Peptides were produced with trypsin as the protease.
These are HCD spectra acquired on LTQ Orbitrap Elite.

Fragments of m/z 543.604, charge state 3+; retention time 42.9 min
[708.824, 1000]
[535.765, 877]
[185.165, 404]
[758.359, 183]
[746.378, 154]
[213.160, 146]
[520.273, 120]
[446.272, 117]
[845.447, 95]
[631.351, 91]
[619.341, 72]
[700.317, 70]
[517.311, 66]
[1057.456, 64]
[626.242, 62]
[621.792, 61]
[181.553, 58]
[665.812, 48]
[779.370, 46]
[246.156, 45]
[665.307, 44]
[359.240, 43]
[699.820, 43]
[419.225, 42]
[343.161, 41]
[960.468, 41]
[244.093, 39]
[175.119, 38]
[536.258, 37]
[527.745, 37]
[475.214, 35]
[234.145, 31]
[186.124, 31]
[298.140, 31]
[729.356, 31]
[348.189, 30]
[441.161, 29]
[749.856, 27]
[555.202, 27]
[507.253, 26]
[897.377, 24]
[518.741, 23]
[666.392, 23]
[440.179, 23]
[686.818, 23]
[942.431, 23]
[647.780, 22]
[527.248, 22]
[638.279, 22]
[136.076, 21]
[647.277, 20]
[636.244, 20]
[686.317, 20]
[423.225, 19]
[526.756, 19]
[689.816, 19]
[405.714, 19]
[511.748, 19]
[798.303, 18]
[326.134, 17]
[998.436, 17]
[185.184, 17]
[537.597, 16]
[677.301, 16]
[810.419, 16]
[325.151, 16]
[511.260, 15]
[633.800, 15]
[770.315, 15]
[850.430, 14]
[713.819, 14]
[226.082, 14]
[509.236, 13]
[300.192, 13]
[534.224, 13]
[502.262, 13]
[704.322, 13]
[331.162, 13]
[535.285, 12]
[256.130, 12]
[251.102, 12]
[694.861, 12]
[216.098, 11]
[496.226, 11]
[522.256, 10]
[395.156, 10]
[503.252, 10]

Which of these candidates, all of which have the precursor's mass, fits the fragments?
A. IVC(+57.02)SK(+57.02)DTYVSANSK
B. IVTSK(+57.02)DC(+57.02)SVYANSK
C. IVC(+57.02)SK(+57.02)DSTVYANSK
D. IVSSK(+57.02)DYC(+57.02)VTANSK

Option D. The b and y ions that match come to 6 for A, 6 for B, 6 for C and 15 for D.

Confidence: very likely, 85%
Matched peaks:
mz,ion
136.076,immonium Y
185.165,a2
213.160,b2
234.145,y2
300.192,b3
331.162,y3-NH3
348.189,y3
419.225,y4
475.214,internal SSK(+57.02)D
502.262,y5-H2O
520.273,y5
537.597,p-H2O^3
619.341,y6
621.792,y10^2
665.307,y11^2
665.812,y11^2 iso1
689.816,b12-NH3^2
699.820,y12-H2O^2
700.317,y12-NH3^2
708.824,y12^2
758.359,y13^2
779.370,y7
850.430,b7
942.431,y8
1057.456,y9